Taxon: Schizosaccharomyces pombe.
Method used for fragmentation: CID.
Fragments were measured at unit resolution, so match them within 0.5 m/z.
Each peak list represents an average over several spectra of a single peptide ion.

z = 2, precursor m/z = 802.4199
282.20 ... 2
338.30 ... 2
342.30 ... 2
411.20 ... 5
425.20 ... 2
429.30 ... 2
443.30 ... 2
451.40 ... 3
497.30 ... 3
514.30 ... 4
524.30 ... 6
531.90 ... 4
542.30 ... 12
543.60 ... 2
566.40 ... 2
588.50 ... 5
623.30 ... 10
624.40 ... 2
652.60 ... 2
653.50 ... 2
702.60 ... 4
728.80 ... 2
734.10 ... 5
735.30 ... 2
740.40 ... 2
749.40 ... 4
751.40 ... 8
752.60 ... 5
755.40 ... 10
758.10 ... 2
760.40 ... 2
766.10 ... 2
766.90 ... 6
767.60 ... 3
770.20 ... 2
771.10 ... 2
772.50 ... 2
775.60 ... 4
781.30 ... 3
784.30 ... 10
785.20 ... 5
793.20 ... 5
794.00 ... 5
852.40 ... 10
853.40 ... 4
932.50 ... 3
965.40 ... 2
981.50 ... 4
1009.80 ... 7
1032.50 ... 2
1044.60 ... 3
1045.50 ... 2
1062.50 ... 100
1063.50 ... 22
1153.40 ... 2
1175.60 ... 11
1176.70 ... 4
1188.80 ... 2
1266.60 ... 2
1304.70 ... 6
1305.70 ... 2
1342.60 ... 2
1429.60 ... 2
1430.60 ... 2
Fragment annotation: 338.30 y(2) +YR, 451.40 y(3) +L, 623.30 y(5) +GD, 751.40 y(6) +Q, 852.40 y(7) +T, 965.40 y(8) +L, 1062.50 y(9) +P, 531.90 y(9)++, 1175.60 y(10) +L, 588.50 y(10)++, 1304.70 y(11) +E, 429.30 b(4), 542.30 b(5) +L, 981.50 b(9), 1266.60 b(12) +GDL, 1429.60 b(13) +Y, 1044.60 y(9)-H2O, 282.20 b(3)-H2O, 411.20 b(4)-H2O, 524.30 b(5)-H2O, 514.30 a(5), 624.40 y(5) 13C, 752.60 y(6) 13C, 1063.50 y(9) 13C, 1176.70 y(10) 13C, 1305.70 y(11) 13C, 1430.60 b(13) 13C
Best candidate: EAVELPLTQGDLYR
P(correct): 0.99
Modifications: none
Calculated monoisotopic mass: 1602.8253 Da
Backbone bonds with an ion: 10 of 13